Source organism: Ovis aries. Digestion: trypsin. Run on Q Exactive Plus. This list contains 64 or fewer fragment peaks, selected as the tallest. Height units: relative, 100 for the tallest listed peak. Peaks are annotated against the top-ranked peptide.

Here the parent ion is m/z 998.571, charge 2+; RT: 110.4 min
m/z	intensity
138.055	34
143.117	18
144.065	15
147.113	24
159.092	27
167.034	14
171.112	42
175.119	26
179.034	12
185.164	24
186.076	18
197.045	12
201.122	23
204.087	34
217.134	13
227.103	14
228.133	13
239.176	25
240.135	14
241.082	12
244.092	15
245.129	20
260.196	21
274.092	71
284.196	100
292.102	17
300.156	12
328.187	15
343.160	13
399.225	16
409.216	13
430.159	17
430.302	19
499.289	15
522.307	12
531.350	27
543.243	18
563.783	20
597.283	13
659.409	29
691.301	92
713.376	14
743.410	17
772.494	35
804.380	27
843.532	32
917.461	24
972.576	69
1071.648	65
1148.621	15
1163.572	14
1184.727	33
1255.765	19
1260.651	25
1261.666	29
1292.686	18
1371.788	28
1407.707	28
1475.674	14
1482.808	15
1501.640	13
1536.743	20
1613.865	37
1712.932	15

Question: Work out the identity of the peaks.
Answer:
147.113	y1
260.196	y2
430.302	y4
531.350	y5
659.409	y6
772.494	y7
843.532	y8
972.576	y9
1071.648	y10
1184.727	y11
1255.765	y12
1613.865	y15
1712.932	y16
171.112	b2
284.196	b3
143.117	a2
300.156	internal-DAL
328.187	internal-LVD
343.160	internal-VDQ
399.225	internal-DALV
430.159	internal-DQDA

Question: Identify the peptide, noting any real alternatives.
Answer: GLLVDQDALVEALQTGLIK
Probability correct: 99%

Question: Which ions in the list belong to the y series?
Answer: y1, y2, y4, y5, y6, y7, y8, y9, y10, y11, y12, y15 and y16.

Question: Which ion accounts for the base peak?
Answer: m/z 284.196 is b3: the first 3 residues (GLL), charge 1+.

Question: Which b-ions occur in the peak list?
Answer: b2 and b3.